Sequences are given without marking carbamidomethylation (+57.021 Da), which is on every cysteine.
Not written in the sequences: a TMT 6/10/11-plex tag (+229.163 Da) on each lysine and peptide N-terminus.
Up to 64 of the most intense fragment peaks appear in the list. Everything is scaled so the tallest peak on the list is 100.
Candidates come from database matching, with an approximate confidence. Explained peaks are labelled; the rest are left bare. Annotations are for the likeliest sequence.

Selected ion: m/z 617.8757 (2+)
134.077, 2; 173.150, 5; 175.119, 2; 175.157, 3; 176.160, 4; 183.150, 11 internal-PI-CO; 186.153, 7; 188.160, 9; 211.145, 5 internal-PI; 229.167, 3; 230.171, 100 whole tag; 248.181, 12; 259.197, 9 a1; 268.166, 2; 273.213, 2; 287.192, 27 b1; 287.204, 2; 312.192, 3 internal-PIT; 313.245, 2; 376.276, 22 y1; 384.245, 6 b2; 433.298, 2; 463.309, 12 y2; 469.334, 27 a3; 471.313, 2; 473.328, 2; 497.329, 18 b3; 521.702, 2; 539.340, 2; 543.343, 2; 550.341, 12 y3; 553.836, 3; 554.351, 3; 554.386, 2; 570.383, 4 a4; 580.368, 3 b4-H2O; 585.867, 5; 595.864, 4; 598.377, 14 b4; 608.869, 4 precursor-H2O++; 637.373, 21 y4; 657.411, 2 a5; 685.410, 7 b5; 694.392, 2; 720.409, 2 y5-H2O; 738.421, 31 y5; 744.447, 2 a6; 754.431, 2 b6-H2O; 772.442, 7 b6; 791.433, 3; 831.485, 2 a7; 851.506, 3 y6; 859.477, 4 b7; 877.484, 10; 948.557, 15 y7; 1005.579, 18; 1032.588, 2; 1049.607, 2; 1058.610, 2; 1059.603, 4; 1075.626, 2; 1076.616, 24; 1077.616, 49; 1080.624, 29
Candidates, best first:
1. GPITSSSK [0.99]
Chemical formula: C48[13C]8H97N11[15N]2O17
Explained intensity: 62%
Bond coverage: 7 of 7
Neutral mass: 1233.737 Da

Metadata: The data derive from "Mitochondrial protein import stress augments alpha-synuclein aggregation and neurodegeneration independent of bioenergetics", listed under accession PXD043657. Sample origin: Mus musculus. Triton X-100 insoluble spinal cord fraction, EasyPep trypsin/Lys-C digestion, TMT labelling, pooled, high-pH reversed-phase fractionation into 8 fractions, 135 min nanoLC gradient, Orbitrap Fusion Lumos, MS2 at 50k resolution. Recorded for this sample: material: spinal cord, Triton X-100 insoluble fraction; extract: 0.5% Triton X-100 insoluble fraction. Cleavage enzyme: trypsin. Spectra were acquired on Orbitrap Fusion Lumos.